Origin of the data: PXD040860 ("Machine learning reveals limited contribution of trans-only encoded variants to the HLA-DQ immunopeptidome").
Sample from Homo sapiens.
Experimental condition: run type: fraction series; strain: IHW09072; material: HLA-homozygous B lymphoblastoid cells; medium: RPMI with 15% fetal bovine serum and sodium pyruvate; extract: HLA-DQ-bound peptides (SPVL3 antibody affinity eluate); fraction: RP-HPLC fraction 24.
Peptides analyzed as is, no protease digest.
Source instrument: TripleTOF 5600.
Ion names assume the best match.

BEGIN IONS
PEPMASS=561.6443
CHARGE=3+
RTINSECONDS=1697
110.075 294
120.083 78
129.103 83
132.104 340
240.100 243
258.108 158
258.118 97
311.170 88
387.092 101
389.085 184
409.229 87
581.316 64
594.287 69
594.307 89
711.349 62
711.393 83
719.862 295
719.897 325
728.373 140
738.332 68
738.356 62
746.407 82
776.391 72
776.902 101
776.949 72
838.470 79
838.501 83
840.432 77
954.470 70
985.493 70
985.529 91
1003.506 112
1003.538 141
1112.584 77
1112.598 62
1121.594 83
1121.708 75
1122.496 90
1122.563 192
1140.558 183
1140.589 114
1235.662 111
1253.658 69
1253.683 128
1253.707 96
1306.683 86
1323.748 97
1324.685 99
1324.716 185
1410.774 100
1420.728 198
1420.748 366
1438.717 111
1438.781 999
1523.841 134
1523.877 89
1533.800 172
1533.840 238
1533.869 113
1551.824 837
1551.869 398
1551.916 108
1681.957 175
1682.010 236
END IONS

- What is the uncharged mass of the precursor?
  First m/z − 1.00728, then × 3: 1681.911 Da.

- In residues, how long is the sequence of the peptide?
  Residues: 15.

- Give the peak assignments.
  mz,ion
132.104,y1
838.470,y8
258.108,b2
746.407,b6
1003.506,b9
1140.589,b10
1253.658,b11
1324.716,b12
1438.717,b13
719.862,b13++
1551.824,b14
776.391,b14++
240.100,b2-H2O
581.316,b5-H2O
728.373,b6-H2O
985.493,b9-H2O
1122.563,b10-H2O
1235.662,b11-H2O
1306.683,b12-H2O
1420.728,b13-H2O
711.349,b13-NH3++
1533.800,b14-H2O
1112.584,a10
1523.841,a14
120.083,imm F
776.902,b14++ 13C

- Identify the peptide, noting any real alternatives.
  EQVKNFVASHIANIL
Estimated confidence: almost certain
Other candidates: none close

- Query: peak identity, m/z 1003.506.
  For m/z 1003.506, the assignment is b9: the first 9 residues (EQVKNFVAS), charge 1+.